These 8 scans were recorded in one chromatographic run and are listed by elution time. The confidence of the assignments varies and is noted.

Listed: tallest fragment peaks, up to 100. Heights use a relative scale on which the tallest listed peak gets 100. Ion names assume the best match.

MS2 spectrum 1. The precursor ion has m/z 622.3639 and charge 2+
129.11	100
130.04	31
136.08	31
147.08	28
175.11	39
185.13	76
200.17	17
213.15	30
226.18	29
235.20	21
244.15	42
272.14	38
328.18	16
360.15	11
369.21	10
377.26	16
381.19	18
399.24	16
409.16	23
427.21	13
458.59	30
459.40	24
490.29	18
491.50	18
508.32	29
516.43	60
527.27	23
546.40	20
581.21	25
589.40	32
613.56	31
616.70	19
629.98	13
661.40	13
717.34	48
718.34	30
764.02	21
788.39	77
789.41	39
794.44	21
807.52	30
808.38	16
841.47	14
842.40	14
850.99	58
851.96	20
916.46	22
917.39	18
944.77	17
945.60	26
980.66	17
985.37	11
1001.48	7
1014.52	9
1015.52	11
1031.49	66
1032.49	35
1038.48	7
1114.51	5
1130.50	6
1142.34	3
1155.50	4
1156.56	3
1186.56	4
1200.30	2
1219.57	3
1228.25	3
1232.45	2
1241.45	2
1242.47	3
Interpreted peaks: 175.11 -> y1 +R, 377.26 -> y3 +VC, 490.29 -> y4 +L, 589.40 -> y5 +V, 717.34 -> y6 +Q, 788.39 -> y7 +A, 916.46 -> y8 +K, 1031.49 -> y9 +D, 516.43 -> y9++, 1130.50 -> y10 +V, 213.15 -> b2 +LV, 328.18 -> b3 +D, 527.27 -> b5 +KA, 360.15 -> y3-NH3, 1014.52 -> y9-NH3, 185.13 -> a2, 613.56 -> prec-H2O++, 789.41 -> y7 iso1, 1032.49 -> y9 iso1
Proposed peptides:
1) LVDKAQVLVCR [highly likely]
Protein match: Exportin-6 (XPO6, Q96QU8)
Protein positions: 714-724

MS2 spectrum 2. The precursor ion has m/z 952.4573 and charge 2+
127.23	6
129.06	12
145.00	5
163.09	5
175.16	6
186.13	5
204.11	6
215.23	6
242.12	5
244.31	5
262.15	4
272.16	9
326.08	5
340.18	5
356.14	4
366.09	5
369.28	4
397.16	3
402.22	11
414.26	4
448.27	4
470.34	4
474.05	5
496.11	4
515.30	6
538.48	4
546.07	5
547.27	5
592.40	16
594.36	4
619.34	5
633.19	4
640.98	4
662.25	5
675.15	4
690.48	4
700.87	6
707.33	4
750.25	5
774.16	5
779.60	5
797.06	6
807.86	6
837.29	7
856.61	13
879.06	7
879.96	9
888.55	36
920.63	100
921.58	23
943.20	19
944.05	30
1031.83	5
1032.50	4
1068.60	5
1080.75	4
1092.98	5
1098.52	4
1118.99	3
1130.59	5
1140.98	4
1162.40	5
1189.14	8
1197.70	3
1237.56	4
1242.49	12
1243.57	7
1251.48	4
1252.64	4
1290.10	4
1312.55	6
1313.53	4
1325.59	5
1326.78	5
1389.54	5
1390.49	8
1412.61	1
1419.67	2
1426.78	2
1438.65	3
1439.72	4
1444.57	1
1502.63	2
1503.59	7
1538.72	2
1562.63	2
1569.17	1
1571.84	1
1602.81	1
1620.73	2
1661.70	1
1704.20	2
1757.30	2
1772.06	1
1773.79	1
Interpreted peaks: 592.40 -> y4, 707.33 -> y5 +D, 1242.49 -> y10, 1389.54 -> y11 +M[+15.9949], 1502.63 -> y12 +I, 888.55 -> y15++ +GTD, 186.13 -> b2 +KG, 402.22 -> b4 +TD, 515.30 -> b5 +I, 662.25 -> b6 +M[+15.9949], 1197.70 -> b11, 1312.55 -> b12 +D, 129.06 -> y1-H2O, 943.20 -> prec-H2O++, 1243.57 -> y10 iso1, 1313.53 -> b12 iso1
Proposed peptides:
1) KGTDIM[+15.9949]YTGTLDCWRK [highly likely]
Protein match: ADP/ATP translocase 2 (SLC25A5, P05141)
Protein positions: 245-260

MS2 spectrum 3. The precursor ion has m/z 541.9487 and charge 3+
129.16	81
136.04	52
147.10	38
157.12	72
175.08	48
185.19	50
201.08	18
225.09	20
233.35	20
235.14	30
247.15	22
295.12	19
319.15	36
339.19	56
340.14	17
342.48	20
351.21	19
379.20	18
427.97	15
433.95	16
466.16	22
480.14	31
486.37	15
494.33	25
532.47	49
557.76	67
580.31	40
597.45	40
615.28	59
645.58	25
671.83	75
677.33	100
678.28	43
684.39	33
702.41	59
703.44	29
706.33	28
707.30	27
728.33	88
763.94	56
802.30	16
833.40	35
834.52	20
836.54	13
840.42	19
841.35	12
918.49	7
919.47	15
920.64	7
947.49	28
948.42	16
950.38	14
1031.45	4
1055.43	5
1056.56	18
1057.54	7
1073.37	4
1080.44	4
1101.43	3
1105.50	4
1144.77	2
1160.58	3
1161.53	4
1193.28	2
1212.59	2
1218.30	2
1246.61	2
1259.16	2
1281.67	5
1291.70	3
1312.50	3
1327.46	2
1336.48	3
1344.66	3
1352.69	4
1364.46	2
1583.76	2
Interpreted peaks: 147.10 -> y1 +K, 351.21 -> y3 +FG, 466.16 -> y4 +D, 580.31 -> y6 +GG, 677.33 -> y7 +P, 339.19 -> y7++, 702.41 -> b6, 833.40 -> b7 +M, 947.49 -> b8 +N, 1101.43 -> b10 +PG, 129.16 -> y1-H2O, 684.39 -> b6-H2O, 919.47 -> a8, 678.28 -> y7 iso1, 703.44 -> b6 iso1, 834.52 -> b7 iso1, 948.42 -> b8 iso1
Proposed peptides:
1) FRILATMNPGGDFGK [almost certain]
Modified residues: none
Molecular formula: C73H114N20O20S
Precursor error: +0.2 ppm
Cleavages seen: 8 of 14
Protein match: Midasin (MDN1, Q9NU22)
Protein positions: 1515-1529

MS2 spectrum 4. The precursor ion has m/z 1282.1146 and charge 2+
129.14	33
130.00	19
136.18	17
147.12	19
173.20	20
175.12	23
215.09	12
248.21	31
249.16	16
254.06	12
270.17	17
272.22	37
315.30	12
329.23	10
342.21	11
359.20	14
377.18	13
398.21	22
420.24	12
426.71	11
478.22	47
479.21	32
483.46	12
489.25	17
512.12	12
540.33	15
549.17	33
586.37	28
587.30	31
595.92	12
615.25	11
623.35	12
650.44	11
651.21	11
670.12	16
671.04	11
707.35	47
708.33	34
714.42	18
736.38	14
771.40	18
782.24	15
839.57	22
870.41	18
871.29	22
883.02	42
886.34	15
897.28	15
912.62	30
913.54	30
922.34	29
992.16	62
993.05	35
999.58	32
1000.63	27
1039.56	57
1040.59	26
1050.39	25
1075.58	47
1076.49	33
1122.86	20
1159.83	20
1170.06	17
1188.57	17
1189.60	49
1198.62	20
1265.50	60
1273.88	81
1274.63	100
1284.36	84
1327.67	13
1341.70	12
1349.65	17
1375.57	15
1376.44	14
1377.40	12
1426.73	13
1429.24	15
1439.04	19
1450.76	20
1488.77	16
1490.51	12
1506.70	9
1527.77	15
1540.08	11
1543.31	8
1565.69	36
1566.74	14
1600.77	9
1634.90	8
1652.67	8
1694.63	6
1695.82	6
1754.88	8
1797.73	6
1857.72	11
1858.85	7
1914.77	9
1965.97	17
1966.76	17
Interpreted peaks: 147.12 -> y1 +K, 248.21 -> y2 +T, 377.18 -> y3 +E, 478.22 -> y4 +T, 549.17 -> y5 +A, 650.44 -> y6 +T, 707.35 -> y7 +G, 870.41 -> y8 +Y, 999.58 -> y9 +E, 1375.57 -> y13, 1488.77 -> y14 +L, 883.02 -> y16++ +LY, 270.17 -> b2 +LR, 398.21 -> b3 +Q, 912.62 -> b7, 1075.58 -> b8 +Y, 1188.57 -> b9 +L, 129.14 -> y1-H2O, 359.20 -> y3-H2O, 1274.63 -> b10-NH3, 771.40 -> a6, 136.18 -> immonium Y, 1076.49 -> b8 iso1, 1376.44 -> y13 iso1
Proposed peptides:
1) LRQWNTLYLCGTDEYGTATETK [highly likely]
Protein match: Methionine--tRNA ligase, cytoplasmic (MARS1, P56192)
Protein positions: 300-321

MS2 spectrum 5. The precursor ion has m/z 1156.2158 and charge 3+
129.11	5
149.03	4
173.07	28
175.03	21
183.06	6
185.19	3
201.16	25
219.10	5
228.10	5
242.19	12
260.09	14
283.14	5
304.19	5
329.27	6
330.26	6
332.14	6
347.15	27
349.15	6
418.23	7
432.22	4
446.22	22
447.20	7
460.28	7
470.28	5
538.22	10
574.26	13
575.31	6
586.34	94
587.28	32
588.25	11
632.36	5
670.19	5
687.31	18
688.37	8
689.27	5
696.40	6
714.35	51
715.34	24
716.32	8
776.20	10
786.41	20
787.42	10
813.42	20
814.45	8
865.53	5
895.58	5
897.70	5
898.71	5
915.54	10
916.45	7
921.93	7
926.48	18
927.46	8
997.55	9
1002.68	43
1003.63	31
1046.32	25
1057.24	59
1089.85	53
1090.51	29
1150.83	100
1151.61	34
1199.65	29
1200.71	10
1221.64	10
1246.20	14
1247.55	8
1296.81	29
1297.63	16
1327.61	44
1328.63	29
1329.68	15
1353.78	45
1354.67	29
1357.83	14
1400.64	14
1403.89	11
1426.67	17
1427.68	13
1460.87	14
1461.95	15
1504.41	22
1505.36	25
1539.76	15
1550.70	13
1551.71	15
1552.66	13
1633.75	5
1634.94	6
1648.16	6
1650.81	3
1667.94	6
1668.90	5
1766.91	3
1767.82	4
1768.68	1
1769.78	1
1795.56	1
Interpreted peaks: 175.03 -> y1 +R, 538.22 -> y4 +AYE, 926.48 -> y7 +QME, 632.36 -> y10++ +HSL, 1002.68 -> y16++, 1246.20 -> y20++, 1296.81 -> y21++ +T, 1403.89 -> y23++ +TL, 1460.87 -> y24++ +N, 1504.41 -> y25++ +S, 1633.75 -> y27++ +MQ, 1089.85 -> y27+++, 201.16 -> b2 +SI, 332.14 -> b3 +M, 460.28 -> b4 +Q, 1400.64 -> b24++, 183.06 -> b2-H2O, 173.07 -> a2, 432.22 -> a4, 927.46 -> y7 iso1
Proposed peptides:
1) SIMQSNTLTKDEDVQRDLEHSLQMEAYER [almost certain]
Modified residues: none
Molecular formula: C143H232N42O54S2
Precursor error: +3.3 ppm
Cleavages seen: 13 of 28
Protein match: Serine/threonine-protein kinase MRCK beta (CDC42BPB, Q9Y5S2)
Protein positions: 417-445

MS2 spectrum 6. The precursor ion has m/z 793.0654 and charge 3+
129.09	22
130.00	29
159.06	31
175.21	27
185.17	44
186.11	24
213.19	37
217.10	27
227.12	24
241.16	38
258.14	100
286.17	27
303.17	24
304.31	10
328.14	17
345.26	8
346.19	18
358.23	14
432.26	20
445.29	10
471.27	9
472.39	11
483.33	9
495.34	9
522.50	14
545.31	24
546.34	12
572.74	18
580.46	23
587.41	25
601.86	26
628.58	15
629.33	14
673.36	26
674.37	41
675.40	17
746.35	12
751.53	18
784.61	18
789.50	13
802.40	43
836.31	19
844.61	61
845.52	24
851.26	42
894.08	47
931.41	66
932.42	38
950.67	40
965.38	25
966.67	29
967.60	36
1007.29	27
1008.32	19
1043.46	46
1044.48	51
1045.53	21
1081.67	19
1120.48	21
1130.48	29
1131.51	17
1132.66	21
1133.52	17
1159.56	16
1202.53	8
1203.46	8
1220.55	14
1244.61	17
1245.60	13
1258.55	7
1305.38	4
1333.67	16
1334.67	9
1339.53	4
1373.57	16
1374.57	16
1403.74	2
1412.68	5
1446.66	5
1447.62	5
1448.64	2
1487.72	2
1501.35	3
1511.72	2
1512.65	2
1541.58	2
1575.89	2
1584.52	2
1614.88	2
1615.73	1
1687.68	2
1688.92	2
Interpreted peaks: 175.21 -> y1 +R, 303.17 -> y3 +GA, 432.26 -> y4 +E, 545.31 -> y5 +I, 673.36 -> y6 +Q, 802.40 -> y7 +E, 931.41 -> y8 +E, 1044.48 -> y9 +L, 1244.61 -> y11 +SL, 1412.68 -> y13 +PA, 1132.66 -> y20++, 217.10 -> b2 +IC, 346.19 -> b3 +E, 445.29 -> b4 +V, 851.26 -> b7 +YSR, 965.38 -> b8 +N, 483.33 -> b8++, 1220.55 -> b11 +PAS, 1333.67 -> b12 +L, 1446.66 -> b13 +L, 1575.89 -> b14 +E, 286.17 -> y3-NH3, 328.14 -> b3-H2O, 1202.53 -> b11-H2O, 601.86 -> b11-H2O++, 546.34 -> y5 iso1, 932.42 -> y8 iso1, 1045.53 -> y9 iso1, 1203.46 -> b11-H2O iso1, 1245.60 -> y11 iso1, 1334.67 -> b12 iso1
Proposed peptides:
1) ICEVYSRNPASLLEEQIEGAR [highly likely]
Protein match: Isoform 2 of Rho guanine nucleotide exchange factor 11 (ARHGEF11, O15085-2)
Protein positions: 196-216

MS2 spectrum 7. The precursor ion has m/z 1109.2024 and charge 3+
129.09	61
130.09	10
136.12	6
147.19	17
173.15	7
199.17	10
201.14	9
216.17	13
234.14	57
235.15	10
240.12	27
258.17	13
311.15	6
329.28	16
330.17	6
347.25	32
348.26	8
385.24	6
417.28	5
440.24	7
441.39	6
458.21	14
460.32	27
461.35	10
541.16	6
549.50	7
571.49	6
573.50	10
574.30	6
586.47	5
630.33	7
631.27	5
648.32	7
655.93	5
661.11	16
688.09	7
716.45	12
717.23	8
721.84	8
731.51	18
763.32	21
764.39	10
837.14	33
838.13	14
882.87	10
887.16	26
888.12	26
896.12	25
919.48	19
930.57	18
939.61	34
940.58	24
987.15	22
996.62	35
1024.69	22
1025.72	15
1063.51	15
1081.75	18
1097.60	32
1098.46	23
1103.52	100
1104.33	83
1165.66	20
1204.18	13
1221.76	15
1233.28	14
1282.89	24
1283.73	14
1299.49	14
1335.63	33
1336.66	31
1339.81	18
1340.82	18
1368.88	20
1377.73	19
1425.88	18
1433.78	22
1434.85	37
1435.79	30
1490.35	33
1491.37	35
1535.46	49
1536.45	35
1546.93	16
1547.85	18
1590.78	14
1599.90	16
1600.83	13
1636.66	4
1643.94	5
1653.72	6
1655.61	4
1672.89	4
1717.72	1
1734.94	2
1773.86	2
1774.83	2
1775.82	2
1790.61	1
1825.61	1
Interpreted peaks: 147.19 -> y1 +K, 234.14 -> y2 +S, 347.25 -> y3 +I, 460.32 -> y4 +L, 573.50 -> y5 +L, 731.51 -> y7 +GT, 919.48 -> y9 +GM, 1063.51 -> y11 +GS, 1335.63 -> y15, 1672.89 -> y18 +HSL, 837.14 -> y18++, 1773.86 -> y19 +T, 1339.81 -> y27++, 1434.85 -> y29++ +SC, 258.17 -> b2 +KE, 458.21 -> b4 +AE, 648.32 -> b6 +SC, 763.32 -> b7 +D, 1653.72 -> b15, 896.12 -> b16++ +H, 939.61 -> b17++ +S, 1024.69 -> b19++ +LG, 1204.18 -> b24++, 1433.78 -> b29++, 1490.35 -> b30++ +L, 1546.93 -> b31++ +I, 129.09 -> y1-H2O, 216.17 -> y2-H2O, 1425.88 -> y29-H2O++, 240.12 -> b2-H2O, 311.15 -> b3-H2O, 440.24 -> b4-H2O, 630.33 -> b6-H2O, 1636.66 -> b15-NH3, 930.57 -> b17-H2O++, 987.15 -> b18-H2O++, 329.28 -> b3 or y3-H2O, 1081.75 -> y22++ or b21++, 1221.76 -> y13 or y25-H2O++, 1103.52 -> prec-H2O+++, 461.35 -> y4 iso1, 764.39 -> b7 iso1, 1336.66 -> y15 iso1, 1774.83 -> y19 iso1
Proposed peptides:
1) KEAESCDCLQGFQLTHSLGGGTGSGMGTLLISK [about even]
2) KEAESCDCLQGFQLTHSLGGGTGSGMGTLLLSK [about even]
These differ only by I and L, which have the same mass.

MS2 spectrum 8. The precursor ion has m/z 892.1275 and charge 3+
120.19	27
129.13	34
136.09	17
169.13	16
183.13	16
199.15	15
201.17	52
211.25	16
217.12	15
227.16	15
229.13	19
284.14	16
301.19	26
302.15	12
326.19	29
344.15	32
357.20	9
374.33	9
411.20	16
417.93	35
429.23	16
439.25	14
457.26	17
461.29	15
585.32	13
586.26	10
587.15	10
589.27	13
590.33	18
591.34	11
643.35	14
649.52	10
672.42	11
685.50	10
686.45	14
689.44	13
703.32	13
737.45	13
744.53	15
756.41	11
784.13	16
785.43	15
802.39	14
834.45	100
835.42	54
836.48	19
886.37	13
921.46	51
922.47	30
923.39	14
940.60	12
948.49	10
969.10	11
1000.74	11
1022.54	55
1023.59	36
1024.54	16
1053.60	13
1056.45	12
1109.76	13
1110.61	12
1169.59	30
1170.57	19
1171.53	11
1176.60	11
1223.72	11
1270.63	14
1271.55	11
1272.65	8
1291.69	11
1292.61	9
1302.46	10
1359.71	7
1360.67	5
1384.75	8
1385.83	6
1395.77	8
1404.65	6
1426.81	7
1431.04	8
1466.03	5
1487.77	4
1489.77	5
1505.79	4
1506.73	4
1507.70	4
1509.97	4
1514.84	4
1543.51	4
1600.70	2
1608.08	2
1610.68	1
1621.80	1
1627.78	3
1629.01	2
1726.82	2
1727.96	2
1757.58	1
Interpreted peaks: 374.33 -> y3 +QVK, 590.33 -> y5 +CL, 737.45 -> y6 +F, 834.45 -> y7 +P, 417.93 -> y7++, 921.46 -> y8 +S, 461.29 -> y8++, 1022.54 -> y9 +T, 1169.59 -> y10 +F, 585.32 -> y10++, 1270.63 -> y11 +T, 1627.78 -> y14 +EDL, 1726.82 -> y15 +V, 1109.76 -> y19++, 1223.72 -> y21++ +DI, 229.13 -> b2 +EV, 344.15 -> b3 +D, 457.26 -> b4 +I, 948.49 -> b8, 1176.60 -> b10 +VE, 589.27 -> b10++, 1291.69 -> b11 +D, 1404.65 -> b12 +L, 1505.79 -> b13 +T, 129.13 -> y1-H2O, 357.20 -> y3-NH3, 326.19 -> b3-H2O, 439.25 -> b4-H2O, 802.39 -> b7-H2O, 1487.77 -> b13-H2O, 744.53 -> b13-H2O++, 201.17 -> a2, 429.23 -> a4, 703.32 -> b6-H2O or b12++, 886.37 -> prec-H2O+++, 120.19 -> immonium F, 136.09 -> immonium Y, 835.42 -> y7 iso1, 922.47 -> y8 iso1, 1023.59 -> y9 iso1, 1170.57 -> y10 iso1, 1271.55 -> y11 iso1, 1292.61 -> b11 iso1, 1506.73 -> b13 iso1, 1727.96 -> y15 iso1
Proposed peptides:
1) EVDIYTVKVEDLTFTSPFCLQVK [highly likely]
Protein match: Protein arginine N-methyltransferase 1 (PRMT1, Q99873)
Protein positions: 254-276

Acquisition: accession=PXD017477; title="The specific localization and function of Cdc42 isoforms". The origin of the sample is Homo sapiens. The study asks whether the two splice isoforms of CDC42, the ubiquitous (CDC42u) and the brain isoform (CDC42b), bind different partners. GFP-tagged constitutively active forms of each isoform, and a GFP-only control, were expressed in HEK cells and pulled down with GFP-Trap beads. Co-precipitated proteins were identified by LC-MS/MS with 4 replicates per condition. Digestion protease: trypsin. Spectra were acquired by HCD fragmentation; the instrument was Orbitrap Fusion. Low-resolution MS/MS; allow 0.5 m/z on fragment masses.